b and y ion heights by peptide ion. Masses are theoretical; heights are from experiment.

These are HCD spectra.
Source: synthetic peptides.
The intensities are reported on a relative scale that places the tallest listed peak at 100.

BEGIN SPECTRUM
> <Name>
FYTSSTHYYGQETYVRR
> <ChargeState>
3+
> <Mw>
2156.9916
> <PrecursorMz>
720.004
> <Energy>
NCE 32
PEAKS
175.119: 17 y1
311.139: 14 b2
347.703: 2 y5++
412.187: 4 b3
504.765: 3 y8++
586.296: 6 y9++
667.828: 19 y10++
694.399: 3 y5
736.357: 19 y11++
786.881: 13 y12++
823.442: 1 y6
830.397: 22 y13++
873.913: 46 y14++
924.437: 100 y15++
1005.969: 20 y16++
1008.522: 2 y8
1171.585: 2 y9
1334.649: 1 y10
END SPECTRUM

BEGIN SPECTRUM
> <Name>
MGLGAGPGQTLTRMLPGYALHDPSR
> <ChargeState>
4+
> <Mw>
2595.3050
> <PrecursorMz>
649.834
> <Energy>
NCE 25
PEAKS
175.119: 3 y1
189.069: 32 b2
302.153: 22 b3
306.148: 5 y5++
359.204: 17 y3
362.690: 4 y6++
398.209: 2 y7++
430.212: 14 b5
474.231: 5 y4
487.233: 6 b6
556.778: 18 y10++
611.290: 6 y5
613.320: 3 y11++
671.683: 3 y18+++
704.034: 56 y19+++
708.368: 2 b21+++
723.041: 100 y20+++
724.374: 14 y6
746.710: 36 b22+++
746.720: 36 y21+++
765.727: 90 y22+++
791.416: 4 b16++
795.411: 3 y7
803.422: 8 y23+++
819.926: 3 b17++
822.429: 21 y24+++
914.480: 3 y16++
1015.496: 3 y9
1084.546: 2 b12
1112.548: 11 y10
END SPECTRUM

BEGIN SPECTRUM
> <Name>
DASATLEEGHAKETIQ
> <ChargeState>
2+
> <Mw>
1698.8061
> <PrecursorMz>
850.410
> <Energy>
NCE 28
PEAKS
147.076: 100 y1
187.071: 28 b2
260.160: 43 y2
274.103: 31 b3
345.140: 19 b4
361.208: 7 y3
446.188: 38 b5
490.251: 5 y4
559.272: 18 b6
571.278: 4 y10++
605.789: 5 b12++
618.346: 25 y5
627.820: 20 y11++
670.310: 34 b13++
678.344: 24 y12++
688.315: 14 b7
689.383: 21 y6
713.862: 17 y13++
720.834: 57 b14++
757.378: 31 y14++
777.376: 41 b15++
792.897: 9 y15++
817.357: 7 b8
826.442: 16 y7
883.463: 44 y8
1011.438: 16 b10
1012.506: 33 y9
1082.475: 16 b11
1141.548: 50 y10
1254.632: 24 y11
1339.612: 8 b13
1355.680: 17 y12
1426.717: 5 y13
1440.660: 10 b14
1553.744: 4 b15
END SPECTRUM

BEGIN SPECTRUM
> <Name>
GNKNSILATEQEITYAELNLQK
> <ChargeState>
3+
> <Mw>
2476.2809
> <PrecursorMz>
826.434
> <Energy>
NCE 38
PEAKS
147.113: 45 y1
172.072: 5 b2
275.171: 45 y2
300.167: 13 b3
388.255: 49 y3
414.210: 21 b4
450.251: 7 b9++
501.242: 31 b5
502.298: 94 y4
614.326: 43 b6
615.382: 63 y5
727.410: 41 b7
744.425: 62 y6
798.447: 42 b8
815.462: 100 y7
899.495: 8 b9
978.525: 64 y8
1028.537: 15 b10
1079.573: 99 y9
1192.657: 14 y10
1285.638: 12 b12
1321.700: 12 y11
1398.722: 8 b13
END SPECTRUM

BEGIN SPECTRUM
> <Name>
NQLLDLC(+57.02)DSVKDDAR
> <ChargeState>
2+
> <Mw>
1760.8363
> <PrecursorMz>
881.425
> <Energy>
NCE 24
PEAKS
175.119: 27 y1
243.109: 62 b2
246.156: 77 y2
356.193: 100 b3
361.183: 33 y3
760.375: 60 y13++
790.405: 34 y7
1065.463: 50 y9
1178.547: 34 y10
1293.574: 82 y11
1406.658: 46 y12
1516.695: 52 b13
END SPECTRUM

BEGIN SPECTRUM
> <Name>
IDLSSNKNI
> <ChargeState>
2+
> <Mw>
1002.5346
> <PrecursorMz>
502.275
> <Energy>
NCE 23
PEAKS
132.102: 17 y1
229.118: 100 b2
246.145: 10 y2
342.202: 26 b3
374.240: 5 y3
379.706: 4 b7++
388.219: 25 y7++
429.234: 11 b4
436.727: 20 b8++
445.733: 3 y8++
488.283: 10 y4
516.266: 1 b5
575.315: 38 y5
630.309: 2 b6
662.347: 92 y6
758.404: 25 b7
775.431: 92 y7
872.447: 40 b8
890.458: 60 y8
END SPECTRUM

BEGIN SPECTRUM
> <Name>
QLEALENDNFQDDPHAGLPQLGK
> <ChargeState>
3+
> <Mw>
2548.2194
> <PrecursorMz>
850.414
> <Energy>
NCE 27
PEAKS
147.113: 11 y1
204.134: 22 y2
242.150: 47 b2
317.218: 19 y3
371.193: 33 b3
442.230: 18 b4
460.769: 11 y9++
509.296: 100 y10++
542.330: 66 y5
555.314: 12 b5
624.323: 12 y12++
688.352: 8 y13++
712.435: 25 y7
761.886: 18 y14++
783.472: 21 y8
818.908: 26 y15++
876.421: 25 y16++
920.531: 10 y9
933.442: 69 y17++
997.964: 69 y18++
1017.584: 83 y10
1054.506: 34 y19++
1090.024: 21 y20++
1154.546: 34 y21++
1247.638: 10 y12
1375.696: 10 y13
END SPECTRUM

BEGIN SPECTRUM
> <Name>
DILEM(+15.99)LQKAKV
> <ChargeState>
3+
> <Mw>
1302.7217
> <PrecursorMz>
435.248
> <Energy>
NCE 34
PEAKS
118.086: 32 y1
159.113: 2 y3++
223.160: 1 y4++
229.118: 100 b2
246.181: 70 y2
317.218: 28 y3
342.202: 3 b3
343.732: 6 y6++
417.249: 55 y7++
445.313: 50 y4
481.771: 62 y8++
538.313: 94 y9++
573.372: 28 y5
686.456: 40 y6
833.491: 32 y7
962.534: 9 y8
END SPECTRUM

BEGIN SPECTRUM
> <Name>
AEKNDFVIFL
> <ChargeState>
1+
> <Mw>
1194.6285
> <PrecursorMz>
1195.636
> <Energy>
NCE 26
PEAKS
443.225: 6 b4
558.252: 16 b5
705.320: 21 b6
804.389: 70 b7
917.473: 100 b8
995.556: 6 y8
1064.541: 51 b9
END SPECTRUM

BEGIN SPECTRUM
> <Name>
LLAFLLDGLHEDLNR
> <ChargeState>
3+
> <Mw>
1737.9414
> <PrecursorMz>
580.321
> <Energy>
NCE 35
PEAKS
175.119: 28 y1
227.175: 100 b2
289.162: 8 y2
298.213: 24 b3
392.191: 22 y6++
402.246: 19 y3
477.244: 26 y8++
517.273: 23 y4
534.757: 27 y9++
591.299: 62 y10++
646.315: 28 y5
647.841: 48 y11++
721.375: 33 y12++
756.894: 42 y13++
783.374: 38 y6
813.436: 10 y14++
953.480: 33 y8
1068.507: 43 y9
1181.591: 17 y10
END SPECTRUM

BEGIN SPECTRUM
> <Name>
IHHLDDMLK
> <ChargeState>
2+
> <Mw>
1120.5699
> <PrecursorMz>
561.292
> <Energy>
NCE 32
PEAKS
147.113: 28 y1
251.150: 95 b2
260.197: 10 y2
366.177: 9 b6++
388.209: 18 b3
391.237: 13 y3
431.697: 3 b7++
436.221: 33 y7++
488.239: 2 b8++
501.293: 2 b4
504.750: 70 y8++
506.264: 15 y4
616.320: 3 b5
621.291: 20 y5
731.347: 11 b6
862.388: 18 b7
871.434: 100 y7
975.472: 6 b8
END SPECTRUM

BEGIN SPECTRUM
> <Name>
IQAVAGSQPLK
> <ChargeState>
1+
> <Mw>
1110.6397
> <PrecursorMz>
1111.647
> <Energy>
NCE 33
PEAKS
147.113: 11 y1
242.150: 47 b2
260.197: 8 y2
313.187: 90 b3
357.250: 100 y3
412.255: 43 b4
483.293: 17 b5
485.308: 12 y4
540.314: 12 b6
572.340: 22 y5
627.346: 16 b7
629.362: 59 y6
700.399: 60 y7
755.405: 23 b8
799.467: 22 y8
852.457: 5 b9
870.504: 27 y9
965.541: 3 b10
998.563: 8 y10
END SPECTRUM

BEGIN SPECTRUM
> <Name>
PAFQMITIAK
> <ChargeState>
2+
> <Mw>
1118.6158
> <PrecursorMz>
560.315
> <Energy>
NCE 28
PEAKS
147.113: 24 y1
169.097: 97 b2
218.150: 29 y2
316.166: 27 b3
331.234: 9 y3
402.736: 2 y7++
432.282: 23 y4
444.224: 19 b4
476.270: 14 y8++
545.366: 19 y5
575.265: 16 b5
676.406: 42 y6
688.349: 12 b6
789.396: 11 b7
804.465: 45 y7
902.480: 3 b8
951.533: 100 y8
973.518: 3 b9
1022.570: 51 y9
END SPECTRUM